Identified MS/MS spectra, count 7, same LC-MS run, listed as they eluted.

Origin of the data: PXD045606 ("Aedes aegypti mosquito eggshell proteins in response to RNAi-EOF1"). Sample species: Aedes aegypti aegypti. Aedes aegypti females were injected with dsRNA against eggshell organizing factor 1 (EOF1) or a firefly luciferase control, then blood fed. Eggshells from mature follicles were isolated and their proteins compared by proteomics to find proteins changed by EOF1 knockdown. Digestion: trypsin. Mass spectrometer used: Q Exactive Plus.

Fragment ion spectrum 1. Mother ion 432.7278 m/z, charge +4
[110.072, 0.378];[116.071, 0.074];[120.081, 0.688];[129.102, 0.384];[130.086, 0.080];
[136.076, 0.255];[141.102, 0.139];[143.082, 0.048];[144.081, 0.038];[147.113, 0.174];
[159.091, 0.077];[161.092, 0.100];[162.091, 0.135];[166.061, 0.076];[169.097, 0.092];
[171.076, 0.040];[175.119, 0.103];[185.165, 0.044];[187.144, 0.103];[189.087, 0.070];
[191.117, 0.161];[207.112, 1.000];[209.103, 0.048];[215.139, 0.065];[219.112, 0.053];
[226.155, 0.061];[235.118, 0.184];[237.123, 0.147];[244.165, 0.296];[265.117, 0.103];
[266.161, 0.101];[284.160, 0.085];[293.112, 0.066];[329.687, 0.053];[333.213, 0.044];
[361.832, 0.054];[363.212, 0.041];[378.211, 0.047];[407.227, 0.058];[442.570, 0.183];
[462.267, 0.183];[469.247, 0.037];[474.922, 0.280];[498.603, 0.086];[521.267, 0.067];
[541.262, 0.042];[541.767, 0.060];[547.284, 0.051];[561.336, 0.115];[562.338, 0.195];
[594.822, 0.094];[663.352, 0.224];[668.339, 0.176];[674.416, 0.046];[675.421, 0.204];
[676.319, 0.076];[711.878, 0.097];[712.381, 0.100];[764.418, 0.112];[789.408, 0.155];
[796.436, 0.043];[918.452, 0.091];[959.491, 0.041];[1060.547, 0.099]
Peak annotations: 207.112 is a2+, 120.081 is imm(F), 129.102 is y1-H2O+, 110.072 is imm(H), 244.165 is y2+, 474.922 is y11+++, 136.076 is imm(Y), 663.352 is y10++, 235.118 is internal PH, 442.570 is y10+++, 147.113 is y1+, 191.117 is internal FA-CO, 237.123 is internal TY-CO, 141.102 is internal AP-CO, 265.117 is internal TY, 266.161 is internal HK, 712.381 is y11++ M+1, 1060.547 is b9+, 711.878 is y11++, 594.822 is y9++, 169.097 is internal AP, 498.603 is y12+++, 130.086 is y1-NH3+, 521.267 is y4+, 226.155 is y2-H2O+, 407.227 is y3+, 219.112 is internal FA, 796.436 is y6+, 363.212 is internal PHK, 959.491 is y7+
Candidate: SFAPHKTYKFNYPK
Confidence: very high

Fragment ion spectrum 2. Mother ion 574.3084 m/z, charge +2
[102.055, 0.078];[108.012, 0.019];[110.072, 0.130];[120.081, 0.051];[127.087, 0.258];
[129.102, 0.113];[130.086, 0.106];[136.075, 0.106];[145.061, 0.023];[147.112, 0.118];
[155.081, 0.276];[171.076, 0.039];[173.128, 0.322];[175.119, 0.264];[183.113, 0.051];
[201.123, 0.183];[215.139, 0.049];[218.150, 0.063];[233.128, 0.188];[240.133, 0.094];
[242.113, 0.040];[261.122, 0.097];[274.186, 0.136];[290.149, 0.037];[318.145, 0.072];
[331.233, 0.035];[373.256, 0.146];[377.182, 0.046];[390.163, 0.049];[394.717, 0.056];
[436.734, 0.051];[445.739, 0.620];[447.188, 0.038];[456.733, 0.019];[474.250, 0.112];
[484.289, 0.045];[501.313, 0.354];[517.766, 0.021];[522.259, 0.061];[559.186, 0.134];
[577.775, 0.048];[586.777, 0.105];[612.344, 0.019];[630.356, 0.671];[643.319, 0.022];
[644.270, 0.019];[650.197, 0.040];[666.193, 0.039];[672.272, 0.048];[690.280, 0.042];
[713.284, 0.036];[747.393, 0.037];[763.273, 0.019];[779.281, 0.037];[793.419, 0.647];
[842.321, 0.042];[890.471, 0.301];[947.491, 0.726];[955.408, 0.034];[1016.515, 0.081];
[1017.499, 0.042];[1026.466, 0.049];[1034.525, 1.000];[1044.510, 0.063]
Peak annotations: 1034.525 is y9+, 947.491 is y8+, 630.356 is y5+, 793.419 is y6+, 445.739 is y7++, 501.313 is y4+, 173.128 is a2+, 890.471 is y7+, 155.081 is internal GP, 175.119 is y1+, 127.087 is internal GP-CO, 233.128 is internal PY-CO, 201.123 is b2+, 373.256 is y3+, 274.186 is y2+, 474.250 is y8++, 136.075 is imm(Y), 261.122 is internal PY, 240.133 is b3-H2O+, 1016.515 is y9-H2O+, 102.055 is imm(E), 318.145 is internal GPY, 436.734 is y7-H2O++, 183.113 is b2-H2O+, 390.163 is internal PYE, 484.289 is y4-NH3+, 1017.499 is y9-NH3+, 242.113 is internal SGP, 447.188 is internal GPYE, 145.061 is internal SG, 517.766 is y9++, 612.344 is y5-H2O+
Candidate: ISGPYEQVVR
Confidence: very high

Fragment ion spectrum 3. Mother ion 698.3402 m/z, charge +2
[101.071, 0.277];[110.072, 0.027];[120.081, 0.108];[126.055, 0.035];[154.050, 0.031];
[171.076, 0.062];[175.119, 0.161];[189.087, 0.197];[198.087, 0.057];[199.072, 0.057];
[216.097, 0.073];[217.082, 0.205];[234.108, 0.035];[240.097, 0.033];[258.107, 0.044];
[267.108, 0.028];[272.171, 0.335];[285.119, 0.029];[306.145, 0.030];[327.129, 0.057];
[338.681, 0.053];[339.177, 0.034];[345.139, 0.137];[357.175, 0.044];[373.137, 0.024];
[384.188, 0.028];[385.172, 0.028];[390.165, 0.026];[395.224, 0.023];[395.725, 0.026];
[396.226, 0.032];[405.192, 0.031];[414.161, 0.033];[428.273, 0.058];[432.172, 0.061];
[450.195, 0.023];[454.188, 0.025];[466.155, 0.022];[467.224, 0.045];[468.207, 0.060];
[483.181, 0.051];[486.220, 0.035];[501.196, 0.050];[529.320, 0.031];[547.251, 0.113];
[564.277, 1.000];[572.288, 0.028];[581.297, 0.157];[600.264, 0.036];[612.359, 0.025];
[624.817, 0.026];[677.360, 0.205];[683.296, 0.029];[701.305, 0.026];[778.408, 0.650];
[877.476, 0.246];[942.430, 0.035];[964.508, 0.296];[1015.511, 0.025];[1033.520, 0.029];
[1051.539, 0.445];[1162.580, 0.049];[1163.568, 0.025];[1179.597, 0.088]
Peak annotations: 564.277 is y4+, 778.408 is y6+, 1051.539 is y9+, 964.508 is y8+, 101.071 is imm(Q), 877.476 is y7+, 677.360 is y5+, 217.082 is b2+, 189.087 is a2+, 175.119 is y1+, 581.297 is y10-H2O++, 345.139 is b3+, 547.251 is y4-NH3+, 1179.597 is y10+, 216.097 is internal QS, 432.172 is b4+, 199.072 is b2-H2O+, 327.129 is b3-H2O+, 198.087 is internal QS-H2O, 501.196 is b5-H2O+, 1162.580 is y10-NH3+, 467.224 is y3+, 258.107 is internal EQ, 600.264 is b6-H2O+, 414.161 is b4-H2O+, 240.097 is internal EQ-H2O, 390.165 is internal PYE, 701.305 is b7-H2O+, 450.195 is y3-NH3+
Candidate: SEQSSVTIPYER
Confidence: very high

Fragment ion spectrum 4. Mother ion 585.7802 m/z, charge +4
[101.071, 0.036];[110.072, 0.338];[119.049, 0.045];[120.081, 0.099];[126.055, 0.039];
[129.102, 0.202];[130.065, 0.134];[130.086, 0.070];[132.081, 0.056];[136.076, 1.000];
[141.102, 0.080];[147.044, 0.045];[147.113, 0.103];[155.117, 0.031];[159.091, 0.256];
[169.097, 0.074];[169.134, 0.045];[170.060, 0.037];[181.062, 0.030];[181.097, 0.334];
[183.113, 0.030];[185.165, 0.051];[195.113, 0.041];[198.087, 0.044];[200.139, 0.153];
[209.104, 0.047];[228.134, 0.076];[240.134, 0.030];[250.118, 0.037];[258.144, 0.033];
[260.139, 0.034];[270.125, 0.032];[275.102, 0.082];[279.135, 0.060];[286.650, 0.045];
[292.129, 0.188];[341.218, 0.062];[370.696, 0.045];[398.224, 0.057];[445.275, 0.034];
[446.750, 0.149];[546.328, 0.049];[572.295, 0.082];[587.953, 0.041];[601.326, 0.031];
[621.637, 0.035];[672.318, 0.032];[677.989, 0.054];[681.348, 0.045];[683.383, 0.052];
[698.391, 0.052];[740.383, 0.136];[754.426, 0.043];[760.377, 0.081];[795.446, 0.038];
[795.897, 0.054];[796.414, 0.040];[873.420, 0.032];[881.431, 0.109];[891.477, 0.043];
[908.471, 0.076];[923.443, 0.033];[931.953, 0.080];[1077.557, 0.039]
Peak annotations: 136.076 is imm(Y), 110.072 is imm(H), 159.091 is imm(W), 129.102 is y1-H2O+, 292.129 is b2+, 881.431 is y16++, 147.113 is y1+, 120.081 is imm(F), 275.102 is b2-NH3+, 760.377 is y13++, 931.953 is y17++, 130.086 is y1-NH3+, 795.897 is y14++, 683.383 is y6+, 546.328 is y5+, 209.104 is internal HA, 681.348 is y11++, 754.426 is y7+, 891.477 is y8+, 587.953 is y16+++, 1077.557 is y9+, 101.071 is imm(Q), 621.637 is y17+++, 445.275 is y4+, 923.443 is y17-NH3++, 258.144 is y2-NH3+
Candidate: YQWTGNAGTHFWHAHTGLQK
Confidence: very high

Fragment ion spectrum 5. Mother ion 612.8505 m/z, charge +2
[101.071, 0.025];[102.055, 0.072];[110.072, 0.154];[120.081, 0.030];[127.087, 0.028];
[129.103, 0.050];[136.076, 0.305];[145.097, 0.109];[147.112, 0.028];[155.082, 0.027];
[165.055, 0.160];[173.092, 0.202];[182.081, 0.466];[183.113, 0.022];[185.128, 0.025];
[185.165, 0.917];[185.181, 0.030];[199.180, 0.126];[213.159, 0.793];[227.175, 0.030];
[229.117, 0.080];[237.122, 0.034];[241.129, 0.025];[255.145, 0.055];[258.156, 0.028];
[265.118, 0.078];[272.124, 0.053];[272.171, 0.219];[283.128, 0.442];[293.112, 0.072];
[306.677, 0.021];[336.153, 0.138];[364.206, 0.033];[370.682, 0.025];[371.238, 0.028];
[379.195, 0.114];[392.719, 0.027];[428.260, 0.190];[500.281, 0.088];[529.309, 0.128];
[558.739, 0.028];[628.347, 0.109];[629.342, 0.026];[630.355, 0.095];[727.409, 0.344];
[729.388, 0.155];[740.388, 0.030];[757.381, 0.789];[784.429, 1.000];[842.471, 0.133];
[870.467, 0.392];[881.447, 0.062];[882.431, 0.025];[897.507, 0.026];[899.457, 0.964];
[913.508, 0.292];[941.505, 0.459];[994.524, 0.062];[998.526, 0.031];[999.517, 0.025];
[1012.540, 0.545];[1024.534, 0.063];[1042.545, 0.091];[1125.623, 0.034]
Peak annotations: 784.429 is y8+, 899.457 is y9+, 185.165 is a2+, 213.159 is b2+, 1012.540 is y10+, 727.409 is y7+, 272.171 is y2+, 428.260 is y4+, 529.309 is y5+, 199.180 is internal LI-CO, 630.355 is y6+, 229.117 is internal ID, 881.447 is y9-H2O+, 994.524 is y10-H2O+, 255.145 is y2-NH3+, 1125.623 is y11+, 364.206 is y7++, 227.175 is internal LI, 127.087 is internal GP-CO, 371.238 is y3+, 392.719 is y8++, 155.082 is internal GP, 882.431 is y9-NH3+, 306.677 is y6-H2O++
Candidate: VLIDGPTTGVPR
Confidence: very high

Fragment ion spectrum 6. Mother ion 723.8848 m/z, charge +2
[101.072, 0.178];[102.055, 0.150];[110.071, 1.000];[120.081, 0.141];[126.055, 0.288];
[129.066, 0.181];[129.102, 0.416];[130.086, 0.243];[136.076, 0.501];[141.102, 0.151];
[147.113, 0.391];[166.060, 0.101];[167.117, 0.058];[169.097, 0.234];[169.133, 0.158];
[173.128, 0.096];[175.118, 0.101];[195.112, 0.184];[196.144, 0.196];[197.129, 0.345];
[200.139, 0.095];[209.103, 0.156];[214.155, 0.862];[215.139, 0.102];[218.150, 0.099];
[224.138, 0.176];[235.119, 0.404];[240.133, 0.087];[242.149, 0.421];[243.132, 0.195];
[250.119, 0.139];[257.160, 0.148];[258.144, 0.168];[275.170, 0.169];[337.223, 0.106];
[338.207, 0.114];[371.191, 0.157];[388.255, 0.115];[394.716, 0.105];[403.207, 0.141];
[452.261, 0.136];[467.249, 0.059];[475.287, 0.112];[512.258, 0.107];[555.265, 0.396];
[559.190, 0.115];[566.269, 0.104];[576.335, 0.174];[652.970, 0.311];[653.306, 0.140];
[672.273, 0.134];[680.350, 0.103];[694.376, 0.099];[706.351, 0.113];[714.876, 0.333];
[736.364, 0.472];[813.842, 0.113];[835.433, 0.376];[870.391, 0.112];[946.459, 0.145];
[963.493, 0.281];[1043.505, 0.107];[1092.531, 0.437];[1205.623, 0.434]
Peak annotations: 214.155 is a2+, 736.364 is y6+, 1092.531 is y9+, 1205.623 is y10+, 242.149 is b2+, 129.102 is y1-H2O+, 147.113 is y1+, 835.433 is y7+, 714.876 is prec-H2O++, 963.493 is y8+, 130.086 is y1-NH3+, 243.132 is internal IE, 101.072 is a1+, 224.138 is b2-H2O+, 576.335 is y5+, 275.170 is y2+, 258.144 is y2-NH3+, 371.191 is internal IEQ, 102.055 is imm(E), 257.160 is y2-H2O+, 946.459 is y8-NH3+, 388.255 is y3+, 338.207 is b3-NH3+, 475.287 is y4+, 337.223 is b3-H2O+, 215.139 is internal IE-CO, 694.376 is b6-NH3+, 467.249 is b4-NH3+
Candidate: QIIEQVC[Carbamidomethyl]TSIQK
Confidence: very high

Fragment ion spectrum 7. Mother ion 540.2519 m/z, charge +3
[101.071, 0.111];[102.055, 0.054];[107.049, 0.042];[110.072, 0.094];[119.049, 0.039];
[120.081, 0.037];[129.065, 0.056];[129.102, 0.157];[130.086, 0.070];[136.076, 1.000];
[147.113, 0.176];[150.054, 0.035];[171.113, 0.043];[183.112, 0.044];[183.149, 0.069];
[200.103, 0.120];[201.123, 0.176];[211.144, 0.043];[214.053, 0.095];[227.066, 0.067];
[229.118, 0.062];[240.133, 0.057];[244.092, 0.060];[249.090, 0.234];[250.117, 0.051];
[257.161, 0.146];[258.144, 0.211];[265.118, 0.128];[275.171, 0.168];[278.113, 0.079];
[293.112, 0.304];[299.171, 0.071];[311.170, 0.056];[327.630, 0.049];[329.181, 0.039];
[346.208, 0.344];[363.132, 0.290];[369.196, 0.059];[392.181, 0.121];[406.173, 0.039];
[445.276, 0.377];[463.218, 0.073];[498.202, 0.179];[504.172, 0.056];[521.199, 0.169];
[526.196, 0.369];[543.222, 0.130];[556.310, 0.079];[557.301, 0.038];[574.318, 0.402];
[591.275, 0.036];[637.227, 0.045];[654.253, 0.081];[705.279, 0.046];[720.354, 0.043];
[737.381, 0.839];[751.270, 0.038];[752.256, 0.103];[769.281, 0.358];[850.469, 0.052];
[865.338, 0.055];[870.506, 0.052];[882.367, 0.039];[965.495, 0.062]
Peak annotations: 136.076 is imm(Y), 737.381 is y6+, 574.318 is y5+, 445.276 is y4+, 526.196 is b4+, 769.281 is b6+, 346.208 is y3+, 293.112 is internal YE, 363.132 is b3+, 249.090 is b2+, 258.144 is y2-NH3+, 498.202 is a4+, 147.113 is y1+, 201.123 is internal DI-CO, 521.199 is internal NYQD, 275.171 is y2+, 129.102 is y1-H2O+, 257.161 is y2-H2O+, 265.118 is internal YE-CO, 392.181 is internal DIY, 200.103 is internal AQ, 101.071 is imm(Q), 752.256 is b6-NH3+, 654.253 is b5+, 556.310 is y5-H2O+, 278.113 is internal NY, 463.218 is internal YEVA, 299.171 is internal VAQ, 130.086 is y1-NH3+, 965.495 is y8+, 229.118 is internal DI, 244.092 is internal QD, 369.196 is y6++, 865.338 is b7-NH3+, 102.055 is imm(E), 850.469 is y7+, 250.117 is internal NY-CO, 705.279 is b6-CH4SO+, 637.227 is b5-NH3+, 720.354 is y6-NH3+, 171.113 is internal VA, 329.181 is y3-NH3+, 406.173 is internal NYQ, 882.367 is b7+, 751.270 is b6-H2O+
Candidate: TM[Oxidation]NYQDIYEVAQK
Confidence: very high